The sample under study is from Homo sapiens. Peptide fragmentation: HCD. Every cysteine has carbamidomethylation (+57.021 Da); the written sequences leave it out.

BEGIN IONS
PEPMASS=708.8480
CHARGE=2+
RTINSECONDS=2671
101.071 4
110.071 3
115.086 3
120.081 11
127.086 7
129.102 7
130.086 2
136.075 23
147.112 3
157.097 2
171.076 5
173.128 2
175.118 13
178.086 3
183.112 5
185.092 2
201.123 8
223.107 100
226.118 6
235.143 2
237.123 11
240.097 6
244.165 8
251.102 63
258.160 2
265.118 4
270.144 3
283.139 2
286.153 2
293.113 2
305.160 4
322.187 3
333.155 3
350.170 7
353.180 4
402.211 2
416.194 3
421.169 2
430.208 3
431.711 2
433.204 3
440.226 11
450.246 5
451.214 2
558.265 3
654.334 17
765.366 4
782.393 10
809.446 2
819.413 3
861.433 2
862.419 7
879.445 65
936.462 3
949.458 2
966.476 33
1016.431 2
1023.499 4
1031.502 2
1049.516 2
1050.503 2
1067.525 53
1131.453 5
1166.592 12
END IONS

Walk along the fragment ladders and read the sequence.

Precursor (2+) at m/z 708.8480: neutral mass 1415.681 Da.

Take water plus a proton (19.018) as the start and read the y series from the C-terminus:
y1 175.118: +156.100 = R
y2 322.187: +147.069 = F
y3 450.246: +128.059 = Q
y5 654.334: +204.088 = a gap that may be F + G (this step gives no order)
y6 782.393: +128.059 = Q
y7 879.445: +97.052 = P
y8 966.476: +87.031 = S
y9 1067.525: +101.049 = T
y10 1166.592: +99.067 = V
Gap from the last y ion to MH+: 250.10 = a gap that may be S + Y (this step gives no order)

Take a proton (1.007) as the start and read the b series from the N-terminus:
b2 251.102: +250.095 = a gap that may be S + Y (this step gives no order)
b3 350.170: +99.068 = V
b4 451.214: +101.044 = T

From these steps alone: <gap 250.095>VTSPQ<gap 204.088>QFR.

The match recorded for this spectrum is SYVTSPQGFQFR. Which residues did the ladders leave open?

Gap 250.095 -> SY (250.095)
Gap 204.088 -> GF (204.090)
Peptide mass: 1415.683 Da (calculated).

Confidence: confident, 99%
Marked peaks:
101.071,imm. Q
120.081,imm. F
136.075,imm. Y
157.097,internal SP-CO
173.128,internal VT-CO
175.118,y1
183.112,internal VT-H2O
185.092,internal SP
201.123,internal VT
223.107,a2
226.118,internal PQ
251.102,b2
283.139,internal PQG
305.160,y2-NH3
322.187,y2
333.155,internal QGF
350.170,b3
430.208,internal PQGF
431.711,y7-NH3²⁺
433.204,b4-H2O
440.226,y7²⁺
450.246,y3
451.214,b4
558.265,internal PQGFQ
654.334,y5
765.366,y6-NH3
782.393,y6
862.419,y7-NH3
879.445,y7
966.476,y8
1049.516,y9-H2O
1050.503,y9-NH3
1067.525,y9
1166.592,y10